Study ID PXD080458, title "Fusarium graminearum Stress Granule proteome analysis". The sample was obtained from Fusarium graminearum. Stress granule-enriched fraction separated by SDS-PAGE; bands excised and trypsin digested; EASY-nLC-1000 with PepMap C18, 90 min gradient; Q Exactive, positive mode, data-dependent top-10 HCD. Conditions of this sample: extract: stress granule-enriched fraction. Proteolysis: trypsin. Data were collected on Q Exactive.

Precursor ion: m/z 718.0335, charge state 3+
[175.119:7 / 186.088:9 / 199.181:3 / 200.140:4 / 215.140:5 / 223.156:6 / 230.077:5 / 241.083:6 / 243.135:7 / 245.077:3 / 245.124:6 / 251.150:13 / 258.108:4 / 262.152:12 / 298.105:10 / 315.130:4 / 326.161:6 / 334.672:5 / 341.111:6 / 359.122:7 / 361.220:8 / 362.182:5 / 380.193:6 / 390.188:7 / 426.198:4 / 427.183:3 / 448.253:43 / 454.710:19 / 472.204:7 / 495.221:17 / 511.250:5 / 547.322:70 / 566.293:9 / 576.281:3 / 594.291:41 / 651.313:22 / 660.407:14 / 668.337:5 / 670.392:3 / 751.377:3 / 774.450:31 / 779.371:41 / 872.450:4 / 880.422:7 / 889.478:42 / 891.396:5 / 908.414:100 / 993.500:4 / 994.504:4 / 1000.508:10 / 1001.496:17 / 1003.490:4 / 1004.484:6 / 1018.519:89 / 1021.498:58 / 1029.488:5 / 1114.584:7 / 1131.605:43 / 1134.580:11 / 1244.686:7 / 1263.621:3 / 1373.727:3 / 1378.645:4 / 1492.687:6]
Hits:
1) HLEDVGQELIEDNIVSVSR, probability 99%
Modified residues: none; Formula: C91H150N26O34; Precursor mass error: -1.0 ppm; Protein match: MPN domain-containing protein (FUG_LOCUS258136, A0A2H3HNF8); Residues: 286-304; Taxon: Gibberella zeae; Precursor neutral mass: 2151.079 Da; Stretches of unproven order: H1-L2
Annotated peaks:
* 175.119 = y1
* 186.088 = int GQ
* 215.140 = int LE-CO
* 223.156 = a2
* 230.077 = int DN
* 243.135 = int LE
* 245.077 = int ED
* 245.124 = y2-NH3
* 251.150 = b2
* 258.108 = int QE
* 262.152 = y2
* 315.130 = int GQE
* 326.161 = b6(2+)
* 341.111 = int EDN-H2O
* 359.122 = int EDN
* 361.220 = y3
* 362.182 = b3-H2O
* 380.193 = b3
* 390.188 = b7(2+)
* 448.253 = y4
* 454.710 = b8(2+)
* 472.204 = int IEDN
* 495.221 = b4
* 511.250 = b9(2+)
* 547.322 = y5
* 566.293 = a5
* 576.281 = b5-H2O
* 594.291 = b5
* 651.313 = b6
* 660.407 = y6
* 751.377 = a7
* 774.450 = y7
* 779.371 = b7
* 872.450 = y8-NH3
* 880.422 = a8
* 889.478 = y8
* 891.396 = b8-NH3
* 908.414 = b8
* 993.500 = a9
* 994.504 = a9 isotope
* 1000.508 = y9-H2O
* 1001.496 = y9-NH3
* 1003.490 = b9-H2O
* 1018.519 = y9
* 1021.498 = b9
* 1114.584 = y10-NH3
* 1131.605 = y10
* 1134.580 = b10
* 1244.686 = y11
* 1263.621 = b11
* 1373.727 = y12
* 1378.645 = b12
* 1492.687 = b13